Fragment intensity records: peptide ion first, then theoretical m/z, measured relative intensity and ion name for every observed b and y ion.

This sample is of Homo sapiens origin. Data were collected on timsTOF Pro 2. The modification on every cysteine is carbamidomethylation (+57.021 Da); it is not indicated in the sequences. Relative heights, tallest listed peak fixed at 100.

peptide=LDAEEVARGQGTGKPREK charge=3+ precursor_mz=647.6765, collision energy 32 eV
Peak: 229.118 / 55 (b2)
Peak: 429.198 / 82 (b4)
Peak: 529.291 / 23 (y10(2+))
Peak: 529.309 / 37 (y4)
Peak: 535.267 / 84 (b10(2+))
Peak: 558.241 / 63 (b5)
Peak: 642.860 / 100 (y12(2+))
Peak: 692.394 / 53 (y13(2+))
Peak: 706.860 / 100 (b14(2+))
Peak: 756.916 / 83 (y14(2+))
Peak: 821.437 / 45 (y15(2+))
Peak: 856.956 / 32 (y16(2+))
Peak: 1126.549 / 6 (b11)

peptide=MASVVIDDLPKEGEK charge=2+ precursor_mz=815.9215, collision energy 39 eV
Peak: 333.177 / 56 (y3)
Peak: 389.185 / 68 (b4)
Peak: 462.219 / 50 (y4)
Peak: 687.367 / 85 (y6)
Peak: 716.365 / 50 (b7)
Peak: 800.451 / 74 (y7)
Peak: 831.392 / 84 (b8)
Peak: 915.478 / 58 (y8)
Peak: 1030.505 / 100 (y9)
Peak: 1143.589 / 73 (y10)
Peak: 1242.658 / 85 (y11)
Peak: 1341.726 / 79 (y12)
Peak: 1484.730 / 77 (b14)

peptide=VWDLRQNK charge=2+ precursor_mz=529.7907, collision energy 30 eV
Peak: 286.155 / 35 (b2)
Peak: 401.182 / 32 (b3)
Peak: 545.315 / 29 (y4)
Peak: 658.399 / 41 (y5)
Peak: 670.367 / 23 (b5)
Peak: 773.426 / 100 (y6)
Peak: 798.426 / 27 (b6)
Peak: 912.469 / 31 (b7)
Peak: 959.506 / 69 (y7)

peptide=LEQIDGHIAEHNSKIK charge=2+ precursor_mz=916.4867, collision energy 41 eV
Peak: 371.193 / 100 (b3)
Peak: 484.277 / 56 (b4)
Peak: 599.304 / 99 (b5)
Peak: 793.384 / 38 (b7)
Peak: 855.468 / 71 (y7)
Peak: 906.468 / 78 (b8)

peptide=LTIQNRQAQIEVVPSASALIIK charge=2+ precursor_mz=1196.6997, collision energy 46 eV
Peak: 373.281 / 94 (y3)
Peak: 557.402 / 62 (y5)
Peak: 644.434 / 30 (y6)
Peak: 899.556 / 100 (y9)
Peak: 925.521 / 7 (b8)
Peak: 1493.844 / 26 (b13)

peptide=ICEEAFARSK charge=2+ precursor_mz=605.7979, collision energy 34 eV
Peak: 403.165 / 50 (b3)
Peak: 461.283 / 47 (y4)
Peak: 608.352 / 72 (y5)
Peak: 679.389 / 100 (y6)
Peak: 808.431 / 29 (y7)
Peak: 821.350 / 87 (b7)
Peak: 937.474 / 58 (y8)
Peak: 1097.504 / 43 (y9)

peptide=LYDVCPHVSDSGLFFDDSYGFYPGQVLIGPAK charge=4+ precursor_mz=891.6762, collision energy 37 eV
Peak: 315.203 / 50 (y3)
Peak: 372.224 / 60 (y4)
Peak: 485.308 / 31 (y5)
Peak: 490.300 / 54 (y10(2+))
Peak: 491.250 / 40 (b4)
Peak: 571.832 / 68 (y11(2+))
Peak: 598.392 / 47 (y6)
Peak: 795.867 / 43 (b14(2+))
Peak: 825.519 / 27 (y8)
Peak: 882.541 / 32 (y9)
Peak: 979.594 / 57 (y10)
Peak: 984.428 / 65 (b17(2+))
Peak: 1137.986 / 37 (b20(2+))
Peak: 1142.657 / 100 (y11)
Peak: 1189.589 / 20 (y22(2+))
Peak: 1211.520 / 33 (b21(2+))
Peak: 1273.552 / 16 (b11)
Peak: 1289.725 / 26 (y12)
Peak: 1293.052 / 46 (b22(2+))
Peak: 1346.747 / 23 (y13)
Peak: 1443.657 / 19 (b13)

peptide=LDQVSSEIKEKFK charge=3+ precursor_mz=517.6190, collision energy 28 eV
Peak: 229.118 / 54 (b2)
Peak: 294.181 / 64 (y2)
Peak: 340.211 / 55 (y5(2+))
Peak: 357.177 / 66 (b3)
Peak: 396.753 / 66 (y6(2+))
Peak: 422.276 / 59 (y3)
Peak: 461.274 / 36 (y7(2+))
Peak: 504.790 / 53 (y8(2+))
Peak: 543.277 / 43 (b5)
Peak: 548.306 / 54 (y9(2+))
Peak: 551.319 / 20 (y4)
Peak: 597.840 / 100 (y10(2+))
Peak: 661.869 / 71 (y11(2+))
Peak: 679.414 / 47 (y5)
Peak: 702.872 / 45 (b12(2+))
Peak: 719.383 / 75 (y12(2+))
Peak: 792.498 / 45 (y6)
Peak: 921.540 / 18 (y7)
Peak: 1008.572 / 11 (y8)
Peak: 1095.604 / 71 (y9)
Peak: 1194.673 / 20 (y10)

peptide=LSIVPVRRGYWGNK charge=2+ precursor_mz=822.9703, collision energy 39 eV
Peak: 504.257 / 100 (y4)
Peak: 667.320 / 54 (y5)
Peak: 921.599 / 59 (b8)
Peak: 1135.612 / 60 (y9)
Peak: 1232.665 / 68 (y10)

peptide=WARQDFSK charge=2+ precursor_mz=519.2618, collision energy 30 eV
Peak: 234.145 / 44 (y2)
Peak: 381.213 / 26 (y3)
Peak: 414.225 / 39 (b3)
Peak: 496.240 / 14 (y4)
Peak: 542.283 / 20 (b4)
Peak: 624.299 / 32 (y5)
Peak: 657.310 / 76 (b5)
Peak: 780.400 / 65 (y6)
Peak: 804.379 / 100 (b6)
Peak: 851.437 / 31 (y7)
Peak: 891.411 / 98 (b7)

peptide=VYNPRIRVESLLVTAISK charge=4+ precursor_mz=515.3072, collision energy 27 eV
Peak: 418.266 / 54 (y4)
Peak: 519.314 / 100 (y5)
Peak: 564.320 / 65 (b9(2+))
Peak: 607.836 / 70 (b10(2+))
Peak: 618.382 / 65 (y6)
Peak: 664.378 / 60 (b11(2+))
Peak: 720.920 / 54 (b12(2+))
Peak: 731.466 / 19 (y7)
Peak: 770.454 / 43 (b13(2+))

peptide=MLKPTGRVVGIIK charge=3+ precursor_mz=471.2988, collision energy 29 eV
Peak: 373.227 / 51 (b3)
Peak: 430.302 / 24 (y4)
Peak: 520.308 / 47 (b10(2+))
Peak: 520.335 / 100 (y10(2+))
Peak: 576.850 / 52 (b11(2+))
Peak: 584.382 / 58 (y11(2+))
Peak: 640.924 / 60 (y12(2+))
Peak: 942.609 / 41 (y9)
Peak: 1039.662 / 49 (y10)
Peak: 1152.692 / 11 (b11)

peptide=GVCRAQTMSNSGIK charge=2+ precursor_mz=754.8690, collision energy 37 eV
Peak: 317.218 / 100 (y3)
Peak: 404.250 / 79 (y4)
Peak: 473.229 / 70 (b4)
Peak: 518.293 / 41 (y5)
Peak: 605.325 / 65 (y6)
Peak: 672.325 / 58 (b6)
Peak: 736.366 / 24 (y7)
Peak: 837.413 / 49 (y8)
Peak: 904.413 / 73 (b8)
Peak: 991.445 / 67 (b9)
Peak: 1036.509 / 41 (y10)
Peak: 1105.488 / 38 (b10)
Peak: 1249.541 / 43 (b12)
Peak: 1362.625 / 73 (b13)

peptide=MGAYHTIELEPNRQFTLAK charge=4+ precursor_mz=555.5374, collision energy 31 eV
Peak: 537.806 / 100 (y9(2+))
Peak: 560.229 / 50 (b5)
Peak: 579.350 / 41 (y5)
Peak: 658.870 / 34 (y11(2+))
Peak: 723.391 / 69 (y12(2+))
Peak: 774.360 / 43 (b7)
Peak: 779.933 / 41 (y13(2+))
Peak: 830.457 / 27 (y14(2+))
Peak: 863.510 / 40 (y7)
Peak: 898.986 / 29 (y15(2+))
Peak: 903.403 / 28 (b8)
Peak: 980.518 / 55 (y16(2+))
Peak: 1016.487 / 38 (b9)
Peak: 1074.605 / 34 (y9)
Peak: 1203.648 / 33 (y10)
Peak: 1316.732 / 23 (y11)